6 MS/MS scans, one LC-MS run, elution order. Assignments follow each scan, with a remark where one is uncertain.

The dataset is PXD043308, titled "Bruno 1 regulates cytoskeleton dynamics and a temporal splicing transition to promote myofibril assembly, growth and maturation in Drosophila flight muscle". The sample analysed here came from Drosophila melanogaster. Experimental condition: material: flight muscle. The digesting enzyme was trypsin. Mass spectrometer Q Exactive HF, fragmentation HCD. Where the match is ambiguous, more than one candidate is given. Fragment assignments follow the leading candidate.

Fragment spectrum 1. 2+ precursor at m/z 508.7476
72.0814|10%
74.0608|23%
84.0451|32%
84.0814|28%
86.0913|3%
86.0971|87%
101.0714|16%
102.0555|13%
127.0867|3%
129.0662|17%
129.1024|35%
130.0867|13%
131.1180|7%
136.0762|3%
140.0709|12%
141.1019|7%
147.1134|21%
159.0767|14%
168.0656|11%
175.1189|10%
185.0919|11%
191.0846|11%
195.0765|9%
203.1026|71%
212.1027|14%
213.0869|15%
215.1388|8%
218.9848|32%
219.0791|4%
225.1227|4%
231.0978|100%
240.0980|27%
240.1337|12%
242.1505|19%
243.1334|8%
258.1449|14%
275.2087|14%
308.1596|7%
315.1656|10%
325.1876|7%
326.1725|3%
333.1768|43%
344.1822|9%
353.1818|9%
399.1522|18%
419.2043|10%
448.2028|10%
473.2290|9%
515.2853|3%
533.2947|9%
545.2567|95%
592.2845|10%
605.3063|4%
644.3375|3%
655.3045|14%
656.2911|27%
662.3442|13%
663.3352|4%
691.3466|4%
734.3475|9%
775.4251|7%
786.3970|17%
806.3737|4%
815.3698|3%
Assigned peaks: 231.0978 -> b2 | 545.2567 -> y4 | 86.0971 -> immonium L/I | 203.1026 -> a2 | 333.1768 -> y2 | 129.1024 -> y1-H2O | 84.0451 -> immonium E-H2O | 84.0814 -> immonium K-NH3 | 656.2911 -> y5-NH3 | 74.0608 -> a1 | 147.1134 -> y1 | 242.1505 -> int(IQ) | 399.1522 -> int(PDE[Carbamidomethyl]) | 786.3970 -> y6 | 101.0714 -> immonium Q | 213.0869 -> b2-H2O | 655.3045 -> y5-H2O | 102.0555 -> immonium E | 130.0867 -> y1-NH3 | 315.1656 -> y2-H2O | 448.2028 -> y3 | 344.1822 -> b3 | 243.1334 -> int(EI) | 215.1388 -> int(EI-CO) | 225.1227 -> int(EI-H2O) | 326.1725 -> b3-H2O
First choice: TEIQPDE[Carbamidomethyl]K 0.75
Precursor neutral mass: 1015.481 Da

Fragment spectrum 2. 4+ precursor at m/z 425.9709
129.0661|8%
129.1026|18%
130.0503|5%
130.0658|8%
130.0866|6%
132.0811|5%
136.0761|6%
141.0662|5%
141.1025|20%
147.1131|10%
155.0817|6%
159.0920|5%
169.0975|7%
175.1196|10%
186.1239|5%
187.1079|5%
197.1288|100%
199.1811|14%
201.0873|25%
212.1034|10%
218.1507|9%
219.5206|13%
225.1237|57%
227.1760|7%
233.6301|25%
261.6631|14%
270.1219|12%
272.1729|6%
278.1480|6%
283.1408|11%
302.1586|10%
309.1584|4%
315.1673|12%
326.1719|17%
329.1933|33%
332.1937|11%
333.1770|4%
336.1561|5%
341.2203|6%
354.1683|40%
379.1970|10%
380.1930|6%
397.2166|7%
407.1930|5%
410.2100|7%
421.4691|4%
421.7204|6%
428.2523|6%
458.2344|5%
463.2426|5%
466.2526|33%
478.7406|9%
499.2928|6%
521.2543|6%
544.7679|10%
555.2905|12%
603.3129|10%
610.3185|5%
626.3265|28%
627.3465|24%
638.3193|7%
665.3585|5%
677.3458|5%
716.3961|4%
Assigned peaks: 329.1933 -> y3 | 466.2526 -> y4 | 233.6301 -> y4²⁺ | 603.3129 -> y5 | 175.1196 -> y1 | 544.7679 -> y9²⁺ | 302.1586 -> y5²⁺ | 478.7406 -> y8-NH3²⁺ | 272.1729 -> y2 | 421.7204 -> parent-NH3⁴⁺ | 380.1930 -> int(ELH) | 458.2344 -> b10³⁺ | 159.0920 -> immonium W | 716.3961 -> y6 | 421.4691 -> parent-H2O⁴⁺
First choice: QWLK[Carbamidomethyl]DQELHHGPR 0.35; else [Carbamidomethyl]-QWLKDQELHHGPR 0.30
Localization is not certain.
Precursor neutral mass: 1699.854 Da

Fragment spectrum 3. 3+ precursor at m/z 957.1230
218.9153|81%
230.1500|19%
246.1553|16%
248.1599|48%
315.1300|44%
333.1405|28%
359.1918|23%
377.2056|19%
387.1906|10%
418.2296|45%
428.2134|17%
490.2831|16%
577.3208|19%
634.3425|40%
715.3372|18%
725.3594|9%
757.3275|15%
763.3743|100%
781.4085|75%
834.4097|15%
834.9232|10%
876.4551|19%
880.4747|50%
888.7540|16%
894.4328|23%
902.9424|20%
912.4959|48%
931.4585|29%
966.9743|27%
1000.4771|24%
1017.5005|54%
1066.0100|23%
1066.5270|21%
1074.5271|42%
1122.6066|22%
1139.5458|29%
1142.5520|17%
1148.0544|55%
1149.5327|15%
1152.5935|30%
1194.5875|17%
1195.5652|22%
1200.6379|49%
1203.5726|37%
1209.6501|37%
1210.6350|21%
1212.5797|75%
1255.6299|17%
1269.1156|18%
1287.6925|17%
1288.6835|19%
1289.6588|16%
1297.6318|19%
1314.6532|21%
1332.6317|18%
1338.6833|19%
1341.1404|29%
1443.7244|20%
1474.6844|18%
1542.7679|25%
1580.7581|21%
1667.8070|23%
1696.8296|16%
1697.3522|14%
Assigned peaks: 781.4085 -> y7 | 1212.5797 -> y22²⁺ | 1148.0544 -> y21²⁺ | 1017.5005 -> y19²⁺ | 880.4747 -> y8 | 248.1599 -> y2 | 315.1300 -> b4-H2O | 1074.5271 -> y20²⁺ | 634.3425 -> y6 | 1209.6501 -> y11 | 1203.5726 -> y22-H2O²⁺ | 931.4585 -> y17²⁺ | 1139.5458 -> y21-NH3²⁺ | 1341.1404 -> y25²⁺ | 333.1405 -> b4 | 966.9743 -> y18²⁺ | 359.1918 -> y3-H2O | 894.4328 -> y16-NH3²⁺ | 1066.0100 -> y20-NH3²⁺ | 1667.8070 -> y15 | 1122.6066 -> y10 | 902.9424 -> y16²⁺ | 577.3208 -> y5 | 230.1500 -> y2-H2O | 1338.6833 -> y12 | 1297.6318 -> y24²⁺ | 377.2056 -> y3 | 1332.6317 -> y25-NH3²⁺ | 1269.1156 -> y23²⁺ | 428.2134 -> b5-H2O | 490.2831 -> y4 | 757.3275 -> b15-H2O²⁺ | 834.4097 -> y15²⁺ | 387.1906 -> int(SGIE) | 725.3594 -> y13-NH3²⁺
First choice: TSSGIEFNTAGHSNQESGK[Carbamidomethyl]VFGSLETK 0.75
Precursor neutral mass: 2868.347 Da

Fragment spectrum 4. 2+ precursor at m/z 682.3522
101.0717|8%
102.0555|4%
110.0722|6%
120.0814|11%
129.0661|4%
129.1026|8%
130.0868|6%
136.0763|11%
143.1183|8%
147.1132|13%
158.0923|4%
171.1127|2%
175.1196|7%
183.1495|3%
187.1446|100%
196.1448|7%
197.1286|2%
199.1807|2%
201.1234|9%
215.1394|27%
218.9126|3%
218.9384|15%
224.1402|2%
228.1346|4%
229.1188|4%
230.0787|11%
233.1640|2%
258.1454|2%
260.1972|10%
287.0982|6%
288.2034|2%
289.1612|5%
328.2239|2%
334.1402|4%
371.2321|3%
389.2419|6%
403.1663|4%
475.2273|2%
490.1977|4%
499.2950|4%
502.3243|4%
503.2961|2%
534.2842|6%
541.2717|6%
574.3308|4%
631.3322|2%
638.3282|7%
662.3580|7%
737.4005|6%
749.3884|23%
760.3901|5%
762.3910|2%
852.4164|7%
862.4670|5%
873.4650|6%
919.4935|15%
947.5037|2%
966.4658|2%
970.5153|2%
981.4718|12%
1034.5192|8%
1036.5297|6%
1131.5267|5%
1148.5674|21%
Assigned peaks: 187.1446 -> a2 | 215.1394 -> b2 | 749.3884 -> y6 | 1148.5674 -> y10 | 919.4935 -> y8 | 147.1132 -> y1 | 230.0787 -> int(ND) | 260.1972 -> y2 | 201.1234 -> int(LS) | 129.1026 -> y1-H2O | 143.1183 -> int(GL-CO) | 1034.5192 -> y9 | 662.3580 -> y5 | 130.0868 -> y1-NH3 | 389.2419 -> y3 | 287.0982 -> int(NDG) | 862.4670 -> y7 | 1131.5267 -> y10-NH3 | 490.1977 -> int(SC[Carbamidomethyl]LE) | 502.3243 -> y4 | 102.0555 -> immonium E | 403.1663 -> int(C[Carbamidomethyl]LE) | 228.1346 -> int(LN) | 371.2321 -> y3-H2O | 197.1286 -> b2-H2O | 258.1454 -> int(GLS) | 171.1127 -> int(GL) | 631.3322 -> y11²⁺
First choice: TLNDGLSC[Carbamidomethyl]LEIK isolated at M+1 0.99
Protein: Stretchin-Mlck, isoform U (Strn-Mlck, A0A0B4KG35)
Residues: 5348-5359
Precursor neutral mass: 1362.690 Da (M+1 peak)

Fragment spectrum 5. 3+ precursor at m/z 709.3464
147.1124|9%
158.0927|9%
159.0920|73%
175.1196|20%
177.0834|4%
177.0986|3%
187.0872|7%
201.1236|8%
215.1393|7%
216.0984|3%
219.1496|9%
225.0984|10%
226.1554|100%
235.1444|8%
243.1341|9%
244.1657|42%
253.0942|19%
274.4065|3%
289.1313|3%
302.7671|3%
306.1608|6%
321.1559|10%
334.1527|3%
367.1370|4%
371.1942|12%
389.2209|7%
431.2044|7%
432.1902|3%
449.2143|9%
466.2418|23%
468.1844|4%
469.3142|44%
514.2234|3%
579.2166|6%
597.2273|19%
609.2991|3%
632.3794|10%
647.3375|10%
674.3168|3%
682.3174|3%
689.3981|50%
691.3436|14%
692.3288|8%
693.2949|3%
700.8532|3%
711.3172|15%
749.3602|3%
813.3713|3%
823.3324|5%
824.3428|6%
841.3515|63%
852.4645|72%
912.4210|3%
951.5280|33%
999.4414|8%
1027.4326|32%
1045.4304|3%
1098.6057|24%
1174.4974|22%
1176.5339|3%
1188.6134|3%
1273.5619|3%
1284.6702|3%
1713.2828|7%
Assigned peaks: 226.1554 -> y2-H2O | 159.0920 -> immonium W | 852.4645 -> y7 | 841.3515 -> b7 | 689.3981 -> y6 | 469.3142 -> y4 | 244.1657 -> y2 | 951.5280 -> y8 | 1027.4326 -> b8 | 1098.6057 -> y9 | 1174.4974 -> b9 | 597.2273 -> b5 | 253.0942 -> b2 | 632.3794 -> y5 | 225.0984 -> a2 | 147.1124 -> y1 | 243.1341 -> int(EL) | 999.4414 -> a8 | 215.1393 -> int(EL-CO) | 389.2209 -> int(YPK) | 306.1608 -> int(WF-CO) | 824.3428 -> b7-H2O M+1 | 579.2166 -> b5-H2O | 823.3324 -> b7-H2O | 468.1844 -> b4 | 367.1370 -> b3 | 1284.6702 -> y10 | 514.2234 -> b8²⁺ | 1273.5619 -> b10 | 334.1527 -> int(WF) | 693.2949 -> b6-NH3 | 216.0984 -> int(NT)
First choice: DHNTELMWFVYGYPKPK isolated at M+1 0.99
Protein: Protein Obscurin (Obsc, A8DYP0)
Residues: 2987-3003
Precursor neutral mass: 2125.017 Da (M+1 peak)

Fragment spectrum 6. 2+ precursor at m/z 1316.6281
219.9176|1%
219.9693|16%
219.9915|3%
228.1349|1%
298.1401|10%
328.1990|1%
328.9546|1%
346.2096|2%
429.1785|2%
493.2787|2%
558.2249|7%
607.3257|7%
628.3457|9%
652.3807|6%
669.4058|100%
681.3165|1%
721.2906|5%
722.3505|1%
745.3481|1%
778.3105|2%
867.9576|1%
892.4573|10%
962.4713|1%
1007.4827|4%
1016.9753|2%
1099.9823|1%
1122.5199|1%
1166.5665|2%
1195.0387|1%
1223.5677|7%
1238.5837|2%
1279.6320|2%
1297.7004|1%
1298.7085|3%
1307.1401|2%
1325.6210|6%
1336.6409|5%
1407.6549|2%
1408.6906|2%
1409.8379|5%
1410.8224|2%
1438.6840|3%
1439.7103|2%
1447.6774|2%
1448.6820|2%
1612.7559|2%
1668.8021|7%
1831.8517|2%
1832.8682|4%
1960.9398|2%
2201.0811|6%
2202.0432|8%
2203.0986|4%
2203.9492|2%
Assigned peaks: 892.4573 -> y8 | 607.3257 -> y5 | 1668.8021 -> y15 | 1223.5677 -> y11 | 1336.6409 -> y12 | 1832.8682 -> y16 M+1 | 1007.4827 -> y9 | 493.2787 -> y4 | 1166.5665 -> b10 | 1448.6820 -> y13-NH3 M+1 | 1831.8517 -> y16 | 1447.6774 -> y13-NH3 | 1307.1401 -> parent-NH3²⁺ | 346.2096 -> y3 | 1960.9398 -> y17 | 2203.9492 -> y19-NH3 | 328.1990 -> y3-H2O | 722.3505 -> y6 | 1195.0387 -> y21²⁺ | 962.4713 -> b8 | 1122.5199 -> y10
First choice: LKPAEMEYGFQLTDDGLDNFQAK isolated at M+2 0.95
Protein: Large ribosomal subunit protein uL15m (mRpL15, Q8T9L3)
Residues: 128-150
Precursor neutral mass: 2631.242 Da (M+2 peak)